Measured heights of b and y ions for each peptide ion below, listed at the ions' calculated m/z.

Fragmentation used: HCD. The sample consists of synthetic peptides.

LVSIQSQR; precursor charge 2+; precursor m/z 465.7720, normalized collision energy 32
175.119 7 y1
213.160 17 b2
300.192 5 b3
303.178 2 y2
390.210 9 y3
518.268 24 y4
631.352 11 y5
718.384 100 y6
817.453 9 y7

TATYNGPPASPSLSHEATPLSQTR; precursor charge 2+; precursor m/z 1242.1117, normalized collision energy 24
175.119 4 y1
274.140 2 b3
276.167 2 y2
404.225 3 y3
491.257 3 y4
701.394 24 y6
802.442 6 y7
873.479 6 y8
938.482 36 y18(2+)
960.442 5 b10
966.992 100 y19(2+)
1002.521 5 y9
1024.014 7 y20(2+)
1105.545 3 y21(2+)
1139.580 5 y10
1156.069 4 y22(2+)
1226.612 8 y11
1339.696 1 y12
1523.781 16 y14
1610.813 8 y15
1778.903 3 y17
1782.829 6 b18
1875.956 3 y18
1932.977 2 y19

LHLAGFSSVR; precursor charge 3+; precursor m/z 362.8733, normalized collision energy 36
175.119 64 y1
251.150 100 b2
274.187 31 y2
361.219 67 y3
364.234 32 b3
435.271 4 b4
448.251 75 y4
492.293 16 b5
595.320 1 y5
639.361 3 b6

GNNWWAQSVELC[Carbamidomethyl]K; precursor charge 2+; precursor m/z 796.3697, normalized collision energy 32
147.113 7 y1
172.072 22 b2
286.115 28 b3
307.143 39 y2
420.228 26 y3
472.194 15 b4
549.270 35 y4
648.339 13 y5
658.273 5 b5
729.310 3 b6
735.371 39 y6
857.369 1 b7
863.429 27 y7
934.466 100 y8
1120.546 77 y9
1306.625 11 y10

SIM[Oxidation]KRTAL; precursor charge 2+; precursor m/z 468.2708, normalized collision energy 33
132.102 9 y1
201.123 46 b2
203.139 4 y2
348.159 5 b3
367.205 4 b6(2+)
368.213 60 y6(2+)
402.723 7 b7(2+)
424.755 19 y7(2+)
460.288 26 y4
588.383 65 y5
632.355 4 b5
735.418 100 y6
804.440 4 b7

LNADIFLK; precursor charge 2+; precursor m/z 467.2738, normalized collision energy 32
147.113 64 y1
228.134 50 b2
260.197 53 y2
299.171 5 b3
407.265 68 y3
414.198 23 b4
520.349 53 y4
635.376 34 y5
674.351 7 b6
706.413 93 y6
820.456 100 y7

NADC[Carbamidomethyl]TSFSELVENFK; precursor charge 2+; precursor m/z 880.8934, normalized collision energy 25
147.113 11 y1
186.087 78 b2
294.181 20 y2
301.114 30 b3
408.224 38 y3
461.145 25 b4
537.267 77 y4
562.193 17 b5
636.335 38 y5
649.225 11 b6
730.840 7 y12(2+)
749.419 31 y6
788.353 8 y13(2+)
796.293 9 b7
823.872 2 y14(2+)
878.462 30 y7
883.325 4 b8
965.494 90 y8
1012.368 5 b9
1112.562 61 y9
1125.452 8 b10
1199.594 100 y10
1224.520 9 b11
1300.642 67 y11
1353.563 3 b12
1460.673 39 y12
1575.700 41 y13
1614.674 3 b14

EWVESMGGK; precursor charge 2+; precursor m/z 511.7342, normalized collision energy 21
147.113 2 y1
204.134 3 y2
261.156 18 y3
316.129 13 b2
354.173 34 y7(2+)
392.196 12 y4
415.198 3 b3
447.213 4 y8(2+)
479.228 61 y5
608.271 100 y6
707.339 73 y7
893.419 1 y8

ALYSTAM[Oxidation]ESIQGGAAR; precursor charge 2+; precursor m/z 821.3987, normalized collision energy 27
175.119 16 y1
185.128 48 b2
246.156 25 y2
317.193 12 y3
348.192 40 b3
374.215 20 y4
431.236 100 y5
435.224 19 b4
518.248 27 y10(2+)
536.271 5 b5
553.767 9 y11(2+)
559.295 89 y6
604.290 10 y12(2+)
607.309 13 b6
647.806 21 y13(2+)
672.379 41 y7
729.338 69 y14(2+)
754.344 10 b7
759.411 91 y8
785.880 5 y15(2+)
883.387 11 b8
888.453 79 y9
970.419 8 b9
1035.489 99 y10
1083.503 3 b10
1106.526 91 y11
1207.574 56 y12
1211.561 5 b11
1268.583 1 b12
1294.606 72 y13
1325.604 1 b13
1396.641 2 b14
1457.669 16 y14
1467.678 1 b15